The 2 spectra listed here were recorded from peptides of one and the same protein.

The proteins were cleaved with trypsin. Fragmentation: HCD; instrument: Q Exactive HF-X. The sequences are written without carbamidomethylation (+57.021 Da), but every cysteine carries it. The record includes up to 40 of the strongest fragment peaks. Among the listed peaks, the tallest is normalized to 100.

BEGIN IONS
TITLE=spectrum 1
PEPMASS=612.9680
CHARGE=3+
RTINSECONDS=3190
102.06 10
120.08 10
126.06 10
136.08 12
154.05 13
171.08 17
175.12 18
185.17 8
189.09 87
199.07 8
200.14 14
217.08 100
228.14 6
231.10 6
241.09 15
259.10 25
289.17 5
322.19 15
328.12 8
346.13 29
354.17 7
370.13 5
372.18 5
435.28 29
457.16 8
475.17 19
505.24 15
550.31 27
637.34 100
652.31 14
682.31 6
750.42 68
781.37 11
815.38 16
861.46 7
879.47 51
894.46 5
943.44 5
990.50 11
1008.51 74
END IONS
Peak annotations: imm. E = 102.06; imm. F = 120.08; imm. Y = 136.08; y1 = 175.12; a2 = 200.14; b2 = 228.14; y2 = 289.17; y4 = 505.24; y5 = 652.31; b6 = 682.31; b7 = 781.37; y6 = 815.38; b8 = 894.46; y7 = 943.44
Interpretation: NLMDHAVIQYFSENR
Reliability: 0.99
Other possibilities: none in contention

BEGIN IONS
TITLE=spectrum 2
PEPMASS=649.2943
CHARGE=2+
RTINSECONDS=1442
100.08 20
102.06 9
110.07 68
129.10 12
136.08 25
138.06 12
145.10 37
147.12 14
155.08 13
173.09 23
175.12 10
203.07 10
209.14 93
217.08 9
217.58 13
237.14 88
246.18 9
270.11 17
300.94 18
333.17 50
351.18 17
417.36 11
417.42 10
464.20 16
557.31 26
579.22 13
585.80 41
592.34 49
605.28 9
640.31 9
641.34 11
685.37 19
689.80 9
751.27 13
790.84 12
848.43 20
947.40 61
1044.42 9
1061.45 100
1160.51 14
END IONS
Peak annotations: imm. E = 102.06; imm. H = 110.07; y1 = 175.12; a2 = 209.14; b2 = 237.14; b3-H2O = 333.17; b3 = 351.18; y3 = 464.20; y4 = 579.22; y6 = 751.27; y8 = 947.40; y9-NH3 = 1044.42; y9 = 1061.45; y10 = 1160.51
Interpretation: HVNPVGDDCER
Reliability: 0.99
Other possibilities: none in contention

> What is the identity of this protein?
Magnesium-transporting ATPase, P-type 1 (mgtA, A0AAW9K3E9, Carnobacterium maltaromaticum).

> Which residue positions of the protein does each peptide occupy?
HVNPVGDDCER (362-372), NLMDHAVIQYFSENR (389-403).

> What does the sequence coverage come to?
26 of its 872 residues (3%).